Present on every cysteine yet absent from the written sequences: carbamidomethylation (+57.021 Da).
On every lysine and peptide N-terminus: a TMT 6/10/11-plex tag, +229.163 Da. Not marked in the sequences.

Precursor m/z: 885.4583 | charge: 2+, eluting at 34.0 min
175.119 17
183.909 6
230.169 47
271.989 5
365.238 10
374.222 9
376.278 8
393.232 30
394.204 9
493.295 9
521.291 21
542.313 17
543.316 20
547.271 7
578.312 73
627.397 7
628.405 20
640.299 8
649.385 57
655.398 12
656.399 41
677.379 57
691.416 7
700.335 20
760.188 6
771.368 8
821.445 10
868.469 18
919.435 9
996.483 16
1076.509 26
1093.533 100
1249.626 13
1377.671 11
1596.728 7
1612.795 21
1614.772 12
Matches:
  YQGVPPQAPGNAGER	near certain, 99%
Modifications: only the fixed ones
Chemical formula: C74[13C]4H121N22[15N]O24
Mass error: -2.2 ppm
Bonds covered: 8 of 14
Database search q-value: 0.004
Protein: Spermatogenesis-associated serine-rich protein 2 (Spats2, Q8K1N4)
Neutral mass: 1768.902 Da
Peaks accounted for: 175.119 (y1), 700.335 (y7), 771.368 (y8), 996.483 (y10), 1093.533 (y11), 547.271 (y11^2), 1249.626 (y13), 1377.671 (y14), 393.232 (b1), 521.291 (b2), 578.312 (b3), 677.379 (b4), 1076.509 (y11-NH3), 365.238 (a1), 493.295 (a2), 649.385 (a4), 394.204 (internal PPQA), 230.169 (cleaved tag)

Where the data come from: The study covers Homo sapiens and Mus musculus. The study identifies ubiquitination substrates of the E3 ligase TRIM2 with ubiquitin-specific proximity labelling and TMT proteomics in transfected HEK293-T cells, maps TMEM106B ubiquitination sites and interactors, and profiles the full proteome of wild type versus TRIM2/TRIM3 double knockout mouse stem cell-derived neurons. Recorded for this sample: method: TMT isobaric labelling, high pH reversed-phase fractionation, nanoLC-MS/MS DDA; fraction: fraction 7. The protease used was trypsin. Fragmented using HCD.